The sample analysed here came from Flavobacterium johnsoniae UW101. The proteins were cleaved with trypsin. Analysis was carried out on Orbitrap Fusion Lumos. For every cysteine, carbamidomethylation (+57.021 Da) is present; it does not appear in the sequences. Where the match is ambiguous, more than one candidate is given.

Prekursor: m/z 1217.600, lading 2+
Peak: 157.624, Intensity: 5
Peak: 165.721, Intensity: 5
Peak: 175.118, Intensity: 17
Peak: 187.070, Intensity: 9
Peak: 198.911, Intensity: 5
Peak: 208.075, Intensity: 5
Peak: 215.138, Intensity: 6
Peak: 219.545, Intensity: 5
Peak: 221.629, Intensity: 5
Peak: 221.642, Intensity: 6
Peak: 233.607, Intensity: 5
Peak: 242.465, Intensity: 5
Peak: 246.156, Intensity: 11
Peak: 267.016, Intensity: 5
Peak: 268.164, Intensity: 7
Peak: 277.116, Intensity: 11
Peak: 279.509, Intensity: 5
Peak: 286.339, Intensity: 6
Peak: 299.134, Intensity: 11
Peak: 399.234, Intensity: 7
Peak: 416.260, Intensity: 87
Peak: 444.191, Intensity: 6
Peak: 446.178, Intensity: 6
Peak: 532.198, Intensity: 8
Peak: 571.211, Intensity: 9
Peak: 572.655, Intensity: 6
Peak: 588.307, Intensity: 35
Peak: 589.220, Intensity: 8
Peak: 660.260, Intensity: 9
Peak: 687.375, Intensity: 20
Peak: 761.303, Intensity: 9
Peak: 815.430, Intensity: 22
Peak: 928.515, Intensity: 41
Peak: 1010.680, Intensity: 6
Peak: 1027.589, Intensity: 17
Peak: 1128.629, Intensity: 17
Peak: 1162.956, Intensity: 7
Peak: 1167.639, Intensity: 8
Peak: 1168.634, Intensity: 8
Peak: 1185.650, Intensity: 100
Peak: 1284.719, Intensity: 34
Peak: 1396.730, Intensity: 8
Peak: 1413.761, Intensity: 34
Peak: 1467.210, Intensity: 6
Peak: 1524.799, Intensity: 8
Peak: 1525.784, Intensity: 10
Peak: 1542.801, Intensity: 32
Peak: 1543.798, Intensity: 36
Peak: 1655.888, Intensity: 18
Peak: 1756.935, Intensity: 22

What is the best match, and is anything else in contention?
  EGFESGATLEEVGTVLQVGDGIAR (confidence 99%)

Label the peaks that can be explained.
175.118 [y1] | 187.070 [b2] | 215.138 [internal-TL] | 246.156 [y2] | 277.116 [internal-FE] | 399.234 [y4-NH3] | 416.260 [y4] | 532.198 [b5-H2O] | 588.307 [y6] | 589.220 [b6-H2O] | 660.260 [b7-H2O] | 687.375 [y7] | 761.303 [b8-H2O] | 815.430 [y8] | 928.515 [y9] | 1027.589 [y10] | 1128.629 [y11] | 1167.639 [y12-H2O] | 1168.634 [y12-NH3] | 1185.650 [y12] | 1284.719 [y13] | 1396.730 [y14-NH3] | 1413.761 [y14] | 1524.799 [y15-H2O] | 1525.784 [y15-NH3] | 1542.801 [y15] | 1543.798 [y15 isotope] | 1655.888 [y16] | 1756.935 [y17]